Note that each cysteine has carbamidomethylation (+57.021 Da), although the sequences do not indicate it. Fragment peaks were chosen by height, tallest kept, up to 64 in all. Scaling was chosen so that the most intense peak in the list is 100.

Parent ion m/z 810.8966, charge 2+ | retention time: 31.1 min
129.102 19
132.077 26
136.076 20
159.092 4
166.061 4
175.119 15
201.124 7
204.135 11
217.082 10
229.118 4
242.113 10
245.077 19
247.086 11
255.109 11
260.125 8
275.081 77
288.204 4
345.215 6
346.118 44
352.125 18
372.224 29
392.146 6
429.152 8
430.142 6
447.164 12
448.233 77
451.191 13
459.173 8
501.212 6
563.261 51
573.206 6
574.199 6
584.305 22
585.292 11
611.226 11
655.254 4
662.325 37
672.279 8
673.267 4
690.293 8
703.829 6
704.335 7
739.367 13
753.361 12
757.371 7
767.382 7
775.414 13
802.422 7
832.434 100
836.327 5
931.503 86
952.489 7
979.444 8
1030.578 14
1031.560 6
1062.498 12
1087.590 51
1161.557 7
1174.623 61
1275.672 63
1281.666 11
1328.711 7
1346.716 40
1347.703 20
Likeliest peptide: NCATSGVVGLVN(deam)CLR
Confidence: confident
Lower-ranked matches: none found
Molecular formula: C65H113N21O23S2; Calculated monoisotopic mass: 1619.7760 Da; Error: +1.7 ppm; Share of listed intensity explained: 66%; Organism: Homo sapiens; Precursor neutral mass: 1619.779 Da
Marked peaks:
| m/z | ion |
|---|---|
| 832.434 | y7 |
| 931.503 | y8 |
| 448.233 | y3 |
| 275.081 | b2 |
| 1275.672 | y12 |
| 1174.623 | y11 |
| 563.261 | y4 |
| 1087.590 | y10 |
| 346.118 | b3 |
| 1346.716 | y13 |
| 662.325 | y5 |
| 175.119 | y1 |
| 1030.578 | y9 |
| 775.414 | y6 |
| 447.164 | b4 |
| 247.086 | a2 |
| 242.113 | internal ATS-H2O |
| 690.293 | b7 |
| 429.152 | b4-H2O |
| 672.279 | b7-H2O |
| 260.125 | internal ATS |
| 430.142 | b4-NH3 |
| 573.206 | b6-H2O |
| 288.204 | y2 |
| 673.267 | b7-NH3 |

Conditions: organism=Homo sapiens. Recorded for this sample: run type: fraction series; strain: Hep3B; material: cells; health: hepatocellular carcinoma; method: Q Exactive, data-dependent LC-MS/MS; fraction: fraction 5. Fragmentation used: HCD.